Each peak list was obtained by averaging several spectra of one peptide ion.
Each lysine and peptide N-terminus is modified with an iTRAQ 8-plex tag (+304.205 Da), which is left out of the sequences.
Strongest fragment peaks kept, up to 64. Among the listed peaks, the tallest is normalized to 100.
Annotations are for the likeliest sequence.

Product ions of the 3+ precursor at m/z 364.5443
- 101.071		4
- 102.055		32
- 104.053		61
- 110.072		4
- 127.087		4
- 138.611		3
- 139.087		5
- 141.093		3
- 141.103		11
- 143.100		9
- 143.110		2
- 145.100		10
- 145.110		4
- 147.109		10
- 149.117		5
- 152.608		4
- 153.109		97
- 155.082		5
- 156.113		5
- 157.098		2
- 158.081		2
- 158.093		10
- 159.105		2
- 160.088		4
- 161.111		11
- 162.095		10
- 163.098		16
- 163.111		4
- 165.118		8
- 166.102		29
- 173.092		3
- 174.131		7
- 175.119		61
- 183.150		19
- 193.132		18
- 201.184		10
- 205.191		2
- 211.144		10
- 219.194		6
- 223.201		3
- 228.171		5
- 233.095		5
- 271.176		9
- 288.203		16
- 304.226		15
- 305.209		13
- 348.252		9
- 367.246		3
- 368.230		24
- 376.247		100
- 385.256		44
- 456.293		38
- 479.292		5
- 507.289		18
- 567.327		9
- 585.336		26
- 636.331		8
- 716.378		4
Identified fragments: 175.119: y_1 +R | 288.203: y_2 +L | 385.256: y_3 +P | 193.132: y_3^2 | 456.293: y_4 +A | 585.336: y_5 +E | 716.378: y_6 +M | 376.247: b_1 +A | 507.289: b_2 +M | 636.331: b_3 +E | 158.093: y_1-NH3 | 271.176: y_2-NH3 | 367.246: y_3-H2O | 368.230: y_3-NH3 | 567.327: y_5-H2O | 348.252: a_1 | 479.292: a_2 | 183.150: int. PL-CO | 211.144: int. PL | 102.055: imm. E | 104.053: imm. M | 305.209: cleaved tag
Best candidate: AMEAPLR (prob. 0.99)
Modifications: only the fixed ones
Formula: C40[13C]7H82N13[15N]O13S
Calculated monoisotopic mass: 1090.6112 Da
Intensity explained: 62%
Backbone bonds with an ion: 6 of 6
Protein match: Chaperonin GroEL (groEL, P0A6F5)

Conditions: The sample originates from Escherichia coli. Which fragmentation method? HCD.